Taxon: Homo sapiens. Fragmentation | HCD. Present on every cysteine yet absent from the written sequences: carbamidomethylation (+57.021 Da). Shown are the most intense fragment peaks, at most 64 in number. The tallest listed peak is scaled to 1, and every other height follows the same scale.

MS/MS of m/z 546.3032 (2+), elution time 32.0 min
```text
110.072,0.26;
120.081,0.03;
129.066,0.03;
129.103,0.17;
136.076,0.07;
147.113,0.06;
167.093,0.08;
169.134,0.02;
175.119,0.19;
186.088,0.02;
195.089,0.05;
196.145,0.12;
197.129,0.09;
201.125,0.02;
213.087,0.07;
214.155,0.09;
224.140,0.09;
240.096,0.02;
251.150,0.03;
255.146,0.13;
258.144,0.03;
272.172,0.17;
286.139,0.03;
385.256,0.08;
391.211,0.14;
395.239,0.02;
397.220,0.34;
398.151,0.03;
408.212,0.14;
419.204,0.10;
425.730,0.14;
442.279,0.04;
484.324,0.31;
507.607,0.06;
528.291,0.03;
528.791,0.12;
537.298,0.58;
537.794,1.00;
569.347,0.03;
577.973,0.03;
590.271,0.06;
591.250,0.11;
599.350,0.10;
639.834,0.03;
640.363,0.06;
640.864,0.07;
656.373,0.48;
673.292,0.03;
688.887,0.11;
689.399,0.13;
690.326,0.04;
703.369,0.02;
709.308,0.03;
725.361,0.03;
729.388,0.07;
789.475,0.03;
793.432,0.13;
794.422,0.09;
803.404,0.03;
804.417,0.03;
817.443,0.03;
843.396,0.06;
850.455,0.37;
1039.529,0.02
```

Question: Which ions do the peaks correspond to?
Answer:
175.119	y1 +R
272.172	y2 +P
385.256	y3 +L
484.324	y4 +V
599.350	y5 +D
656.373	y6 +G
793.432	y7 +H
397.220	y7++
850.455	y8 +G
425.730	y8++
255.146	y2-NH3
224.140	b2-H2O
419.204	b4-NH3
590.271	b6-H2O
591.250	b6-NH3
690.326	b7-NH3
803.404	b8-NH3
214.155	a2
537.298	prec-H2O++
537.794	prec-NH3++
167.093	internal-GH-CO
195.089	internal-GH
110.072	imm. H

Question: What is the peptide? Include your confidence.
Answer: QLGHGDVLPR 99%

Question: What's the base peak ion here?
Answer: m/z 537.794 represents prec-NH3++, namely the whole peptide after loss of ammonia.

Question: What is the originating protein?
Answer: Alsin (ALS2, Q96Q42), residues 538 to 547.